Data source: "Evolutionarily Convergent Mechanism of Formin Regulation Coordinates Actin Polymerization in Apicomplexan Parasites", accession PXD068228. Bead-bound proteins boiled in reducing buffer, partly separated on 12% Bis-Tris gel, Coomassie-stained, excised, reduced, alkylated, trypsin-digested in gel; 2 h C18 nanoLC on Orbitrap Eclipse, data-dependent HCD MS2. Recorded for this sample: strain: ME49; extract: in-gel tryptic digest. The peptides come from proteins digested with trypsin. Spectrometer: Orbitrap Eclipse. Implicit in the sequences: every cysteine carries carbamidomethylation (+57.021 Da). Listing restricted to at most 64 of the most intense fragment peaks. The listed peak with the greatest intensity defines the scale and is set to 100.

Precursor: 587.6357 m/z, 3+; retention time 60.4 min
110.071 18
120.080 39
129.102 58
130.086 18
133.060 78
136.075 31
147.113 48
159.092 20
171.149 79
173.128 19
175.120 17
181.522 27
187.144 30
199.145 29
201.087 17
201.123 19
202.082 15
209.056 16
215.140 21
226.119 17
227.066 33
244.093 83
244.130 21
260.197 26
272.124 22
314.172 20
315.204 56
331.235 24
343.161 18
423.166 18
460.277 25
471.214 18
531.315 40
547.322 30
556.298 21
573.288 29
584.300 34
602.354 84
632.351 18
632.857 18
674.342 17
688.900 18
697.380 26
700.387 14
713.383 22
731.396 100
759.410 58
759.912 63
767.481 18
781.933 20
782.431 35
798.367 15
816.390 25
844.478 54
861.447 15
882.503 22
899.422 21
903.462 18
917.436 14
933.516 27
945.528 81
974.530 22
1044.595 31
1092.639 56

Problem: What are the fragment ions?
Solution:
147.113,y1 +K
260.197,y2 +I
331.235,y3 +A
460.277,y4 +E
531.315,y5 +A
602.354,y6 +A
731.396,y7 +E
844.478,y8 +L
945.528,y9 +T
1044.595,y10 +V
759.410,y14 2+
244.093,b2 +DQ
129.102,y1-H2O
130.086,y1-NH3
713.383,y7-H2O
227.066,b2-NH3
798.367,b7-H2O
899.422,b8-H2O
272.124,internal EAA
343.161,internal AAEA
759.912,y14 2+ iso1

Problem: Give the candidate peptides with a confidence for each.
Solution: DQTEDKVTLEAAEAIK
Probability: 99%
Probably mixed in: VVDALGNPIDGKGPIPAK, charge 3, m/z 587.67; its peaks: b2 199.145, b3 314.172, y3 315.204, y8 767.481, y9 882.503, y11 1092.639